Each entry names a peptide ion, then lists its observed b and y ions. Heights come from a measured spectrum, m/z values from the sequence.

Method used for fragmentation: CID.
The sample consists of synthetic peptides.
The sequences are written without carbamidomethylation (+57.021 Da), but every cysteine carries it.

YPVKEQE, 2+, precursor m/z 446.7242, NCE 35
• 148.060:4 y1
• 261.123:14 b2
• 316.666:2 y5^2
• 360.192:5 b3
• 365.193:100 y6^2
• 373.198:2 b6^2
• 488.287:1 b4
• 533.257:11 y4
• 617.329:1 b5
• 632.325:41 y5
• 729.378:23 y6
• 745.388:9 b6

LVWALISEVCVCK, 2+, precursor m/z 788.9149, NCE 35
• 307.143:17 y2
• 397.680:3 y6^2
• 399.239:4 b3
• 406.212:15 y3
• 470.276:18 b4
• 566.242:92 y4
• 583.360:40 b5
• 665.311:48 y5
• 682.839:38 y11^2
• 696.444:68 b6
• 732.373:10 y12^2
• 794.354:12 y6
• 881.386:100 y7
• 912.519:18 b8
• 994.470:57 y8
• 1011.587:70 b9
• 1107.554:21 y9
• 1171.618:23 b10
• 1178.591:7 y10
• 1270.686:26 b11
• 1364.670:5 y11
• 1430.717:17 b12

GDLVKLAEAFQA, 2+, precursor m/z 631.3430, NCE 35
• 218.114:24 y2
• 286.140:10 b3
• 365.182:24 y3
• 385.208:21 b4
• 436.219:29 y4
• 449.256:4 b9^2
• 513.303:17 b5
• 522.790:36 b10^2
• 545.319:4 y10^2
• 565.262:47 y5
• 586.819:100 b11^2
• 697.424:82 b7
• 749.383:11 y7
• 826.467:67 b8
• 877.478:19 y8
• 897.504:61 b9
• 976.546:4 y9
• 1044.572:92 b10

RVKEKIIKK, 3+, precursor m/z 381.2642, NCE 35
• 147.113:22 y1
• 257.161:6 b4^2
• 321.208:22 b5^2
• 384.272:6 b3
• 388.292:6 y3
• 434.292:33 b7^2
• 498.340:100 b8^2
• 501.376:11 y4
• 513.314:11 b4
• 641.409:6 b5
• 754.493:6 b6
• 867.577:6 b7

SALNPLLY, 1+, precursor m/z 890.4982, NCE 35
• 295.165:2 y2
• 386.203:1 b4
• 483.256:1 b5
• 505.302:35 y4
• 596.340:20 b6
• 619.345:5 y5
• 709.424:100 b7
• 732.429:2 y6

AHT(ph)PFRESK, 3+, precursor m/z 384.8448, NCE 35
• 147.113:7 y1
• 209.103:76 b2
• 234.145:93 y2
• 260.148:9 y4^2
• 333.682:7 y5^2
• 363.187:20 y3
• 390.117:15 b3
• 395.673:18 b6^2
• 460.195:100 b7^2
• 472.716:27 y7^2
• 503.711:15 b8^2
• 519.289:7 y4
• 541.245:22 y8^2
• 634.238:2 b5
• 666.357:7 y5
• 763.410:4 y6

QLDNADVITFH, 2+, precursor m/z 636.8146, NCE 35
• 242.150:9 b2
• 303.145:14 y2
• 357.177:9 b3
• 404.193:97 y3
• 458.730:6 y8^2
• 471.220:11 b4
• 516.243:17 y9^2
• 517.277:100 y4
• 542.257:20 b5
• 572.785:23 y10^2
• 616.345:74 y5
• 657.284:6 b6
• 731.372:77 y6
• 756.352:17 b7
• 802.409:37 y7
• 869.436:20 b8
• 916.452:17 y8
• 970.484:6 b9
• 1031.479:40 y9
• 1117.552:29 b10

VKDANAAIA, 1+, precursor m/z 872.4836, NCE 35
• 343.198:1 b3
• 528.278:4 b5
• 599.315:10 b6
• 670.352:25 b7
• 783.436:100 b8

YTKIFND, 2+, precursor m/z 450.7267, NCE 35
• 134.045:4 y1
• 248.088:17 y2
• 265.118:42 b2
• 318.671:3 y5^2
• 369.195:1 y6^2
• 384.208:14 b6^2
• 393.213:8 b3
• 395.156:12 y3
• 506.297:12 b4
• 508.240:7 y4
• 636.335:100 y5
• 653.366:22 b5
• 737.383:22 y6
• 767.409:15 b6

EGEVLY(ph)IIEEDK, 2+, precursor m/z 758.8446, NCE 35
• 262.140:5 y2
• 316.114:6 b3
• 373.700:9 y6^2
• 391.182:9 y3
• 415.182:4 b4
• 520.225:39 y4
• 528.266:5 b5
• 551.757:7 y8^2
• 601.291:27 y9^2
• 633.309:27 y5
• 665.813:4 y10^2
• 694.323:4 y11^2
• 746.393:37 y6
• 771.296:3 b6
• 884.380:6 b7
• 989.423:100 y7
• 997.464:12 b8
• 1102.507:72 y8
• 1126.507:7 b9
• 1201.575:20 y9
• 1255.549:3 b10
• 1370.576:3 b11

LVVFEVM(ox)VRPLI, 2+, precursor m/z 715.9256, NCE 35
• 213.160:1 b2
• 245.186:1 y2
• 312.228:3 b3
• 342.239:29 y3
• 459.297:2 b4
• 486.781:2 y8^2
• 498.340:25 y4
• 545.310:8 b9^2
• 560.315:5 y9^2
• 588.339:7 b5
• 593.836:6 b10^2
• 597.408:13 y5
• 609.849:16 y10^2
• 650.378:100 b11^2
• 659.384:24 y11^2
• 687.408:22 b6
• 744.444:11 y6
• 834.443:10 b7
• 843.512:11 y7
• 933.511:17 b8
• 972.555:6 y8
• 1089.613:67 b9
• 1119.623:11 y9
• 1218.692:4 y10